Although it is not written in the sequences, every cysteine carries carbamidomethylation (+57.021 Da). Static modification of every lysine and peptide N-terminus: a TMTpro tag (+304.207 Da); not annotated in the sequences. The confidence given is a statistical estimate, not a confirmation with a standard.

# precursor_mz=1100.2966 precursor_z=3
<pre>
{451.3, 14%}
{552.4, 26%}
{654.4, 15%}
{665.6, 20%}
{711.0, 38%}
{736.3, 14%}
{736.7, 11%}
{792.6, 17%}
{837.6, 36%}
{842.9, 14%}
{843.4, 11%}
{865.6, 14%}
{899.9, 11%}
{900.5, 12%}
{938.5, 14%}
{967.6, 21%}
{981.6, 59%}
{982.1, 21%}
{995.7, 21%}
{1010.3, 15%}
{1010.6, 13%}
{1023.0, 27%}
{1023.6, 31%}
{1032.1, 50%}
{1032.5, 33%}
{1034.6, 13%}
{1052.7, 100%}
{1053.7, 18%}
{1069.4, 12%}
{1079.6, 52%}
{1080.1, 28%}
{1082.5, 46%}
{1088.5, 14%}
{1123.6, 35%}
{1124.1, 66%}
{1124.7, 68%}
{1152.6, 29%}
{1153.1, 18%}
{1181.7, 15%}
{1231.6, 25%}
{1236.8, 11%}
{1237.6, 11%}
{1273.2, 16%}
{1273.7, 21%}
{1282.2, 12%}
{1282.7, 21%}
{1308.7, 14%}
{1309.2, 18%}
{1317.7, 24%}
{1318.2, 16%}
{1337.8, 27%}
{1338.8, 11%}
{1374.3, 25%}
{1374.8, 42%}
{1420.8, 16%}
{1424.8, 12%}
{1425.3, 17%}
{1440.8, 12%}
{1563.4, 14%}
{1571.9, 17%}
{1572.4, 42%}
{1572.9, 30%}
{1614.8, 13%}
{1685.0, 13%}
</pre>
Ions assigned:
- y1, 451.3
- y2, 552.4
- b7++, 654.4
- y3, 665.6
- b8++, 711.0
- y4, 736.7
- b9++, 792.6
- y5, 837.6
- b12++, 900.5
- y6, 938.5
- b13++, 981.6
- y7, 995.7
- b4, 1010.6
- b14++, 1032.1
- y8-H2O, 1034.6
- y8, 1052.7
- y8 M+1, 1053.7
- y9, 1123.6
- b16++, 1124.1
- b17++, 1152.6
- b19++, 1231.6
- y10, 1236.8
- b20-H2O++, 1273.2
- b20++, 1282.2
- b21-H2O++, 1308.7
- b21++, 1317.7
- y11, 1337.8
- y11 M+1, 1338.8
- b22++, 1374.3
- b8, 1420.8
- b23++, 1425.3
- y23++, 1440.8
- y14, 1614.8
- b10, 1685.0
ID: DTGKPTVLYTGGYTLAGGTTALTK - 99%
Elemental formula: C130[13C]21H247N29[15N]6O45; Precursor error: +1.1 ppm; Intensity explained: 54%; Cleavages seen: 18 of 23; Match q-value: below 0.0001; Protein: Aminopeptidase (KY5_1803c, A0A291Q4Z8); Neutral mass: 3297.868 Da; Order not shown by the fragments: T2-K4, P5-V7

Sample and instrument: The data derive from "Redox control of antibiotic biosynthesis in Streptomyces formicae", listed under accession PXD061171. Organism(s): Streptomyces formicae. The sample: material: whole-cell biomass; medium: SFM agar; time: 5 days growth. Peptides were produced with trypsin as the protease. Instrument = Orbitrap Eclipse; fragmentation = CID. Expect fragment mass errors of up to 0.5 m/z.